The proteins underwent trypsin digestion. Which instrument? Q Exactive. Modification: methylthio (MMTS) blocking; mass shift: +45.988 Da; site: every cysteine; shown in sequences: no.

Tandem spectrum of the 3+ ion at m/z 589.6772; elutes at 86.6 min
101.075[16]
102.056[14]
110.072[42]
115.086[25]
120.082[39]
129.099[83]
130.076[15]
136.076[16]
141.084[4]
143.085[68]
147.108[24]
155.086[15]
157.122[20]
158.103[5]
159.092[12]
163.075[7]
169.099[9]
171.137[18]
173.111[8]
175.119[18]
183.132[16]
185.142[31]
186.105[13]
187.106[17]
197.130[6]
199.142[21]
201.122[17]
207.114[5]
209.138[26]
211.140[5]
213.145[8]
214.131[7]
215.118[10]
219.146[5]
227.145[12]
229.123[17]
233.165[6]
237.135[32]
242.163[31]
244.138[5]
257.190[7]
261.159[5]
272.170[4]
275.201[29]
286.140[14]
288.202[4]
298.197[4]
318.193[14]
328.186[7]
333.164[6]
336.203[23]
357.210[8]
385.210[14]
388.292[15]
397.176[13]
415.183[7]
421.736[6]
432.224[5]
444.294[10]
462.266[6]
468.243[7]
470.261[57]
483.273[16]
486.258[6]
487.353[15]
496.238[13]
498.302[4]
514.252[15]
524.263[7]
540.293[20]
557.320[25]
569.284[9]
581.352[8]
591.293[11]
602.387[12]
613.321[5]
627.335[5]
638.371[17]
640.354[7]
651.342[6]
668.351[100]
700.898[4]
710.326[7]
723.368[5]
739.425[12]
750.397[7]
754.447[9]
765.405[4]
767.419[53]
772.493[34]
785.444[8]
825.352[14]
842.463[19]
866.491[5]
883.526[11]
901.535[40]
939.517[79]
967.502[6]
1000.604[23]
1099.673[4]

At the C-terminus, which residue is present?
That is lysine (K).

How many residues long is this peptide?
Residues: 16.

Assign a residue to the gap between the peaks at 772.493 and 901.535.
gap=129.042; residue=glutamate (E); residue mass=129.043

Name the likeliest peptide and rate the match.
HVVFGQVVEGLDVIKK
Reliability: 99%

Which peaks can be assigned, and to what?
m/z 388.292: y3+
m/z 602.387: y5+
m/z 772.493: y7+
m/z 901.535: y8+
m/z 1000.604: y9+
m/z 1099.673: y10+
m/z 237.135: b2+
m/z 336.203: b3+
m/z 483.273: b4+
m/z 540.293: b5+
m/z 668.351: b6+
m/z 767.419: b7+
m/z 866.491: b8+
m/z 883.526: y8-H2O+
m/z 318.193: b3-H2O+
m/z 750.397: b7-NH3+
m/z 209.138: a2+
m/z 640.354: a6+
m/z 739.425: a7+
m/z 286.140: internal-VEG
m/z 328.186: internal-VVE
m/z 385.210: internal-VVEG
m/z 415.183: internal-EGLD
m/z 432.224: internal-VFGQ
m/z 102.056: E immonium
m/z 110.072: H immonium
m/z 120.082: F immonium